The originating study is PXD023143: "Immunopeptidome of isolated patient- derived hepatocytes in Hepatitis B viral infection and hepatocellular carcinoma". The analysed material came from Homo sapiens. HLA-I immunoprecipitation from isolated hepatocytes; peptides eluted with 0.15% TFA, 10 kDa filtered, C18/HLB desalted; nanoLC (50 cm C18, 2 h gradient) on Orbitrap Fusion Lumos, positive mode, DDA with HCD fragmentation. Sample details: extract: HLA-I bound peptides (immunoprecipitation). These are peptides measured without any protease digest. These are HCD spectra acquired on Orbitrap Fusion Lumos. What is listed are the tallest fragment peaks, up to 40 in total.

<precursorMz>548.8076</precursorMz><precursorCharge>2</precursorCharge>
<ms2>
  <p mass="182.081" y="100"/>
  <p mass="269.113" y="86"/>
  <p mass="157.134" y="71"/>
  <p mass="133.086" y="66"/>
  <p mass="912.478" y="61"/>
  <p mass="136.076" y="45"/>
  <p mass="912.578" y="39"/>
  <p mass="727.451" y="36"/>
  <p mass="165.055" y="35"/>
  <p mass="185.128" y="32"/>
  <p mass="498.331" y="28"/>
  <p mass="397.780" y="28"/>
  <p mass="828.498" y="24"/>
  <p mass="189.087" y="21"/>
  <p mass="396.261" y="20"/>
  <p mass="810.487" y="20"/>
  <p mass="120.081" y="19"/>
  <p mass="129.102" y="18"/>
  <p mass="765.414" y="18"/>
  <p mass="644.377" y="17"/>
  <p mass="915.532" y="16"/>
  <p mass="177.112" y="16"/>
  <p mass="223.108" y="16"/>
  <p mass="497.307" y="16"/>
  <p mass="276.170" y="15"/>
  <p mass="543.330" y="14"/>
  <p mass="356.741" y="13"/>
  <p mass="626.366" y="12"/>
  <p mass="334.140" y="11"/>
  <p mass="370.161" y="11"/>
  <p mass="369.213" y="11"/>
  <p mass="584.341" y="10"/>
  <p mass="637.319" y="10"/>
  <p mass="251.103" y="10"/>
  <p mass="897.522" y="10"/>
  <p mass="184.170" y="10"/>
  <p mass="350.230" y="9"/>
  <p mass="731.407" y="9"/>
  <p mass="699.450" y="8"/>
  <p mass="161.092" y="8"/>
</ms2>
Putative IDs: {"ALFKGPITSY": 0.99}
Mods: none
Calculated monoisotopic mass: 1095.5964 Da
Precursor error: +3.8 ppm
Explained intensity: 64%
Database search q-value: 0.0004
Protein match: Sickle tail protein homolog (KIAA1217, Q5T5P2)
Order not shown by the fragments: A1-L2, G5-I7
Marked peaks: 182.081 -> y1 | 269.113 -> y2 | 370.161 -> y3 | 637.319 -> y6 | 765.414 -> y7 | 912.478 -> y8 | 185.128 -> b2 | 727.451 -> b7 | 828.498 -> b8 | 915.532 -> b9 | 251.103 -> y2-H2O | 810.487 -> b8-H2O | 897.522 -> b9-H2O | 157.134 -> a2 | 699.450 -> a7 | 161.092 -> TS-CO internal | 189.087 -> TS internal | 276.170 -> FK internal | 369.213 -> GPIT internal | 396.261 -> KGPI internal | 120.081 -> immonium F | 136.076 -> immonium Y